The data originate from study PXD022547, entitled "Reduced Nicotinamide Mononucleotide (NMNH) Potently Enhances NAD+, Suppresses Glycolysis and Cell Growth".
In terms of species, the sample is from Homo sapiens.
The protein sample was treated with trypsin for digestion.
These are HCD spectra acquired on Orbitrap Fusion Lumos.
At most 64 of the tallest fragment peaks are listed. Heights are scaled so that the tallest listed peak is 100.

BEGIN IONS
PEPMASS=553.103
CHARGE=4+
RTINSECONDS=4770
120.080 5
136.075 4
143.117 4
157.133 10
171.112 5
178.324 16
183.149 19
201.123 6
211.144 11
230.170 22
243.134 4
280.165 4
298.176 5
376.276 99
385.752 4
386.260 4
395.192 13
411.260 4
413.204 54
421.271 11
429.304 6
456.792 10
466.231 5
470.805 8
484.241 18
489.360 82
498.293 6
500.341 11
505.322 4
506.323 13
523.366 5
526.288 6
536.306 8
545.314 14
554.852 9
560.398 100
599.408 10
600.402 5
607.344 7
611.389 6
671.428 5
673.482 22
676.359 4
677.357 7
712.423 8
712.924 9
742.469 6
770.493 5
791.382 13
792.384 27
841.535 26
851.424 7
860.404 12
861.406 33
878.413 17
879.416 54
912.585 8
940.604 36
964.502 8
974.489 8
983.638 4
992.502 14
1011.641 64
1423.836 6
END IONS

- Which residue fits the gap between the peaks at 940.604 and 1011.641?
  The spacing of 71.037 matches alanine (A), whose residue mass is 71.037.

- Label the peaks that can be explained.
  376.276 y1 +K(+229.16), 489.360 y2 +I, 560.398 y3 +A, 673.482 y4 +I, 171.112 b2 +VA, 599.408 b4 +AK(+229.16), 841.535 b6 +LE, 421.271 b6++, 940.604 b7 +V, 470.805 b7++, 1011.641 b8 +A, 506.323 b8++, 554.852 b9++ +P, 611.389 b10++ +I, 1423.836 b12 +SD, 712.423 b12++, 143.117 a2, 183.149 PI-CO internal, 201.123 IS internal, 211.144 PI internal, 243.134 LE internal, 280.165 PIS-H2O internal, 298.176 PIS internal, 413.204 PISD internal, 429.304 AK(+229.16) internal, 500.341 AAK(+229.16) internal, 526.288 PISDI internal, 671.428 AK(+229.16)LE internal, 230.170 cleaved tag, 712.924 b12++ M+1

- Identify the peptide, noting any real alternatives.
  VAAK(+229.16)LEVAPISDIIAIK(+229.16)
Est. probability: 99%
Lower-ranked matches: -

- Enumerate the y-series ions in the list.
  y1, y2, y3 and y4.

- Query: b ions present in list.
  b2, b4, b6, b7, b8, b9, b10 and b12.

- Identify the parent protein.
  Electron transfer flavoprotein subunit alpha, mitochondrial (ETFA, P13804), residues 123 to 139.

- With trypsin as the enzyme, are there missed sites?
  1, located after K4.